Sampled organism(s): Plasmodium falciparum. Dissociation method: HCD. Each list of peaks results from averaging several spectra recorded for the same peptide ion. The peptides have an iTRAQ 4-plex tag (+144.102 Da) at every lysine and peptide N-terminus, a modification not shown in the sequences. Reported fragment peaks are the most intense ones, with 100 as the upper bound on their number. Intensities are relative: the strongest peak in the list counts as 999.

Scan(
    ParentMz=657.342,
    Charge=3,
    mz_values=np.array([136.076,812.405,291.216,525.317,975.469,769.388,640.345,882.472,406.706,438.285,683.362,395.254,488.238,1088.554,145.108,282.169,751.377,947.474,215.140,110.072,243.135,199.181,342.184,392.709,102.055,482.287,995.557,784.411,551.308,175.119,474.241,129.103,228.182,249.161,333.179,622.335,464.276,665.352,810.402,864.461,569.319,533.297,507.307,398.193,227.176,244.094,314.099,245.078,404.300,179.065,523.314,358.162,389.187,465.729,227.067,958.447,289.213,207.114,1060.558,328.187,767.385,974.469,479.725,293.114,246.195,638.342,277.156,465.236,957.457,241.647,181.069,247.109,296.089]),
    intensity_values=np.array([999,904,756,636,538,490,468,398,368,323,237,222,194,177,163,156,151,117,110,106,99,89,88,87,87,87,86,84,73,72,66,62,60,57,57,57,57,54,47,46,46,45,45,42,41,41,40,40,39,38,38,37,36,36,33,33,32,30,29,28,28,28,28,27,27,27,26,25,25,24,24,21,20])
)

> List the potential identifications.
HISSNEYIIEDSFK
Probability: 99%

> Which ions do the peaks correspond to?
E immonium: 102.06
H immonium: 110.07
Y immonium: 136.08
intact tag: 145.11
int. II-CO: 199.18
int. IE-CO: 215.14
int. ED-H2O: 227.07
int. II: 227.18
b3++: 241.65
int. IE: 243.14
int. NE: 244.09
int. ED: 245.08
int. YI-CO: 249.16
int. YI: 277.16
b1: 282.17
y1: 291.22
int. EY: 293.11
b5-H2O++: 333.18
b5++: 342.18
int. IED: 358.16
b2: 395.25
b6-NH3++: 398.19
b6++: 406.71
y2: 438.29
b3-H2O: 464.28
b7-NH3++: 479.73
b3: 482.29
b7++: 488.24
y3-H2O: 507.31
y3: 525.32
b4-H2O: 551.31
b4: 569.32
y4-H2O: 622.34
y4: 640.35
b5-H2O: 665.35
b5: 683.36
y5-H2O: 751.38
y5: 769.39
a6: 784.41
b6: 812.41
y6-H2O: 864.46
y6: 882.47
a7: 947.47
b7-H2O: 957.46
b7-NH3: 958.45
b7: 975.47
y7: 995.56
a8: 1060.56
b8: 1088.55